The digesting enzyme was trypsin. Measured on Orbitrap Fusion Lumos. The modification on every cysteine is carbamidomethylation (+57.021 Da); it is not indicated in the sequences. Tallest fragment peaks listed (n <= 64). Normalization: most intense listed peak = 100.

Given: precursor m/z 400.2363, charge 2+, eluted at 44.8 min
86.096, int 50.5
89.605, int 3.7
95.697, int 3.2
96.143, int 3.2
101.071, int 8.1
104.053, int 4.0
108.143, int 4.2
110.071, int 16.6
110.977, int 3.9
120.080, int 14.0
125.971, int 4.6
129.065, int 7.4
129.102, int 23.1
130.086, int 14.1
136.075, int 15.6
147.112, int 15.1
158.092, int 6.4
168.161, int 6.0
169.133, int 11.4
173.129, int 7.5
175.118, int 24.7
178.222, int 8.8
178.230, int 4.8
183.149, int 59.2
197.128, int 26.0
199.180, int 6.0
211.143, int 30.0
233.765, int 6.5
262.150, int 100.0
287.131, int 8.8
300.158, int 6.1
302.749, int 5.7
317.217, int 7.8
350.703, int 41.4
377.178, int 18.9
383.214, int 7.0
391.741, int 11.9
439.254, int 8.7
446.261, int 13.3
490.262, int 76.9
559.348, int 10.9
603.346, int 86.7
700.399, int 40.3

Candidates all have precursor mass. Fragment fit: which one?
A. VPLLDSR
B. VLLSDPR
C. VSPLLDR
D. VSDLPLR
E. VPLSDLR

A, which is VPLLDSR. Matched b and y ions: 8 for A, 3 for B, 3 for C, 3 for D and 6 for E.

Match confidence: 99%
Interpreted peaks:
- 86.096: imm(L/I)
- 158.092: y1-NH3
- 169.133: a2
- 175.118: y1
- 183.149: internal PL-CO
- 197.128: b2
- 211.143: internal PL
- 262.150: y2
- 350.703: y6++
- 377.178: y3
- 439.254: internal PLLD
- 490.262: y4
- 603.346: y5
- 700.399: y6